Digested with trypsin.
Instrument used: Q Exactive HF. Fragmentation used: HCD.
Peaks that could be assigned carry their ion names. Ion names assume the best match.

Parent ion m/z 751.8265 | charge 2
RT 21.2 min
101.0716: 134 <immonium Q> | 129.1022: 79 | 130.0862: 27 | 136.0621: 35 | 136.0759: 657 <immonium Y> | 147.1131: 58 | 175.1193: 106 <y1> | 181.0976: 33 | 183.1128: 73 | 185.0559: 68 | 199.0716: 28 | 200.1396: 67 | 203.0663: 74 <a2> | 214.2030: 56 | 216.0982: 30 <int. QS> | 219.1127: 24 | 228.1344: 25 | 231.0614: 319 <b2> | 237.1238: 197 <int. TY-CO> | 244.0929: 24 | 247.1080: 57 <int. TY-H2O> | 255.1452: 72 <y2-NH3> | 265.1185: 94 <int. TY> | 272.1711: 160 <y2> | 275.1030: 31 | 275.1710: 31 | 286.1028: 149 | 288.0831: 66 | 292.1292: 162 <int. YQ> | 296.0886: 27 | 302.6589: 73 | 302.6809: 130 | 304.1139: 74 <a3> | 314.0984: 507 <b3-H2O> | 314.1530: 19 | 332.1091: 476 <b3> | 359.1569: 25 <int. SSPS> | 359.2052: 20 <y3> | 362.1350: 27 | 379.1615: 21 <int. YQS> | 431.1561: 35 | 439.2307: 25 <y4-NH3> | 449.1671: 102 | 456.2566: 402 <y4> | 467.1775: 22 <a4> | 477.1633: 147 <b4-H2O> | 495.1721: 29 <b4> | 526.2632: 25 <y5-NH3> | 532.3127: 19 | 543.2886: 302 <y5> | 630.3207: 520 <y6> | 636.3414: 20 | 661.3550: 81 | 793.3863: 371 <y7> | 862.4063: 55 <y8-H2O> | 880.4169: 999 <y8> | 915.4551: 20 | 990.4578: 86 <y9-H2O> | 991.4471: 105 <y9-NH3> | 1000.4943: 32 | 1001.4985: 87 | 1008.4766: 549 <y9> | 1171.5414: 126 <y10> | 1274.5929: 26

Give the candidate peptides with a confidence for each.
DDTYQSYSSPSPR
Assignment confidence: secure

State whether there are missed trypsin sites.
There are none.

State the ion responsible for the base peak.
m/z 880.4169 is labelled y8, which refers to the last 8 residues (SYSSPSPR), charge 1+.

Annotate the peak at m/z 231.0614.
m/z 231.0614 represents b2, namely the first 2 residues (DD), charge 1+.

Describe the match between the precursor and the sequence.
Expected m/z 751.8233; deviation +4.2 ppm.